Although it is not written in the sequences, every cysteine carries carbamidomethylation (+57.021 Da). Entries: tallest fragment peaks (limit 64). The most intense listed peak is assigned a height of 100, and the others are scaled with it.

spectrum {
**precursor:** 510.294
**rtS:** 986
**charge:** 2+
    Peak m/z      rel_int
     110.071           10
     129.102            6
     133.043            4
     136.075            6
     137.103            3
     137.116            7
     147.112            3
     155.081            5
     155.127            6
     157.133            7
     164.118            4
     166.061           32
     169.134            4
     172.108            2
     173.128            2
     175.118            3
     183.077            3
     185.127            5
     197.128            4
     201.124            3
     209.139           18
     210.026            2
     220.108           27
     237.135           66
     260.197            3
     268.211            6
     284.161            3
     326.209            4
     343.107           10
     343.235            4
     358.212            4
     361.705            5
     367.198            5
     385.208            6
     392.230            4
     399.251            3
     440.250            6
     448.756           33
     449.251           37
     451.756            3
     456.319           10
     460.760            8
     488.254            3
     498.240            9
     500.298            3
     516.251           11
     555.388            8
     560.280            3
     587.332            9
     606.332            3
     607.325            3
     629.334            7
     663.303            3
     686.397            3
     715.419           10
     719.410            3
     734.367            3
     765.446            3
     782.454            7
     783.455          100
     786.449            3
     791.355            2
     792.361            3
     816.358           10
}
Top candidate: VHPVSTMIK[+8.0142], probability 0.99
Modified residues: a heavy SILAC label on K9
Molecular formula: C39[13C]6H78N10[15N]2O12S
Monoisotopic mass: 1018.5725 Da
Protein's organism: Homo sapiens
Order taken from the database: none
Fragment ions: 783.455 is y7 | 237.135 is b2 | 209.139 is a2 | 516.251 is internal PVSTM | 110.071 is H immonium | 587.332 is y5 | 460.760 is y8 2+ | 629.334 is internal PVSTMI | 137.116 is y1-H2O | 385.208 is internal PVST | 155.127 is y1 | 268.211 is y2 | 197.128 is internal PV | 392.230 is y7 2+ | 169.134 is internal PV-CO | 500.298 is y4 | 284.161 is internal PVS | 734.367 is b7-H2O | 686.397 is y6 | 451.756 is y8-H2O 2+ | 765.446 is y7-H2O | 399.251 is y3

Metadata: In terms of species, the sample is from Homo sapiens. Sample conditions: strain: PC-3; material: cells; extract: streptavidin pull-down of APEX-biotinylated proteins; silac mix: light empty-vector APEX control and heavy APEX-G3BP1. Protein digestion was performed with trypsin. Note that the data were acquired on Orbitrap Fusion Lumos with HCD fragmentation.